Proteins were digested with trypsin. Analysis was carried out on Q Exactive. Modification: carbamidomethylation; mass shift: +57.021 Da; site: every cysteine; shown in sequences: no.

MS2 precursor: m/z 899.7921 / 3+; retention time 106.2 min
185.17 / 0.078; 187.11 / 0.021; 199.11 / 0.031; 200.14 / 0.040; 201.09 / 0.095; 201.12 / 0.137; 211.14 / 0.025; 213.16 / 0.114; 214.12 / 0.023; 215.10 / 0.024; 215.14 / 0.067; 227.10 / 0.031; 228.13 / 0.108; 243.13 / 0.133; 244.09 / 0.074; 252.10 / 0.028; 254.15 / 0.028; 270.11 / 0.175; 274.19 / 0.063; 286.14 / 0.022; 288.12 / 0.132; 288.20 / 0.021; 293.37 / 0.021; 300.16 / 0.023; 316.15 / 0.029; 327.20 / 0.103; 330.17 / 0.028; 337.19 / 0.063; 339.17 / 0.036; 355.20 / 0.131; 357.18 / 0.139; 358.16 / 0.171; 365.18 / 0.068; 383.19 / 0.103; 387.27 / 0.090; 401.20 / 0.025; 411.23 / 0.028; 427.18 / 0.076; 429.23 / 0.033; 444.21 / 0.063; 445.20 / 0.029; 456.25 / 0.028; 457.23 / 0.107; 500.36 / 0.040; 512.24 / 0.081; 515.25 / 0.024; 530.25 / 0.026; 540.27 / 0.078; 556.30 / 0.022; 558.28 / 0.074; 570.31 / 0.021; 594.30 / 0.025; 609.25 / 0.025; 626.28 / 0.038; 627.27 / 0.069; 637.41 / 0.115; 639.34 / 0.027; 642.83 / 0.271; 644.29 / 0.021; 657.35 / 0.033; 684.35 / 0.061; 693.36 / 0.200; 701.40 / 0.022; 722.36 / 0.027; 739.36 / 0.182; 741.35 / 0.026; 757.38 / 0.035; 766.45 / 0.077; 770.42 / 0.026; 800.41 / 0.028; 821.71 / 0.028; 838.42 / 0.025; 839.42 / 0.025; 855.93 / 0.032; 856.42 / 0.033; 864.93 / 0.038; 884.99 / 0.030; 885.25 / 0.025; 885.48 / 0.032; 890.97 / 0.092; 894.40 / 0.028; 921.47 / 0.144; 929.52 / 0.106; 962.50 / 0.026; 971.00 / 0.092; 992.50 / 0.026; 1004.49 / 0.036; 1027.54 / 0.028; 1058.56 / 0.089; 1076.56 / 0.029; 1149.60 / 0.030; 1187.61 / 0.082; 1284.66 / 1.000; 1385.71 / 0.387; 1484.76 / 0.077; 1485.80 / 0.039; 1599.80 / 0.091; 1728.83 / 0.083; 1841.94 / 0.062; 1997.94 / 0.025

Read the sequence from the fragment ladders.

Neutral precursor mass: 2696.354 Da, from m/z 899.7921 at charge 3+.

y ions, from the C-terminus, starting at water plus a proton (19.018):
y2 274.19: +255.17 = a gap that could be R + V
y3 387.27: +113.08 = L/I
y4 500.36: +113.09 = L/I
y5 637.41: +137.05 = H
y6 766.45: +129.04 = E
y7 929.52: +163.07 = Y
y8 1058.56: +129.04 = E
y9 1187.61: +129.05 = E
y10 1284.66: +97.05 = P
y11 1385.71: +101.05 = T
y12 1484.76: +99.05 = V
y13 1599.80: +115.04 = D
y14 1728.83: +129.03 = E
Intact peptide (MH+) less the final y ion: 968.53 = an unassigned stretch

b series, read from the N-terminus, starting from a proton (1.007):
b2 201.09: +200.08 = a gap that could be A + E
b3 288.12: +87.03 = S
b4 401.20: +113.08 = L/I
b5 530.25: +129.05 = E
b6 644.29: +114.04 = N
b7 757.38: +113.09 = L/I

Between the cleavages of b 757.38 and y 1728.83, by the precursor mass: 212.16 = a gap that could be L/I + V

Putting the steps together: <200.08>SLENL<212.16>EDVTPEEYEHLL<255.17>. This is not a full sequence. Read L as L or I.

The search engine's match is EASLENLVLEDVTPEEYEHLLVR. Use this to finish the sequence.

Gap 200.08 -> EA (200.080)
Gap 212.16 -> VL (212.152)
Gap 255.17 -> VR (255.170)
Whole peptide: calculated 2696.354 Da, measured 2696.354.

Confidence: 99%
Interpreted peaks: LV-CO internal at 185.17, DV-CO internal at 187.11, TP internal at 199.11, NL-CO internal at 200.14, b2 at 201.09, SL internal at 201.12, LV internal at 213.16, DV internal at 215.10, LE-CO internal at 215.14, PE internal at 227.10, NL internal at 228.13, LE internal at 243.13, EN internal at 244.09, b3-H2O at 270.11, y2 at 274.19, b3 at 288.12, DVT internal at 316.15, NLV internal at 327.20, SLE internal at 330.17, LEN-H2O internal at 339.17, LEN internal at 357.18, LED internal at 358.16, b4-H2O at 383.19, y3 at 387.27, b4 at 401.20, SLEN internal at 444.21, EDVT internal at 445.20, ENLV internal at 456.25, VLED internal at 457.23, y4 at 500.36, b5-H2O at 512.24, b5 at 530.25, y9 2+ at 594.30, b6-H2O at 626.28, b6-NH3 at 627.27, y5 at 637.41, y10 2+ at 642.83, b6 at 644.29, y11-H2O 2+ at 684.35, y11 2+ at 693.36, b7-H2O at 739.36, b7 at 757.38, y6 at 766.45, y13 2+ at 800.41, b8-H2O at 838.42, b8-NH3 at 839.42, y14-H2O 2+ at 855.93, y14-NH3 2+ at 856.42, y14 2+ at 864.93, y15 2+ at 921.47, y7 at 929.52, y16-NH3 2+ at 962.50, y16 2+ at 971.00, y17 2+ at 1027.54, y8 at 1058.56, y9 at 1187.61, y10 at 1284.66, y11 at 1385.71, y12 at 1484.76, y13 at 1599.80, y14 at 1728.83, y15 at 1841.94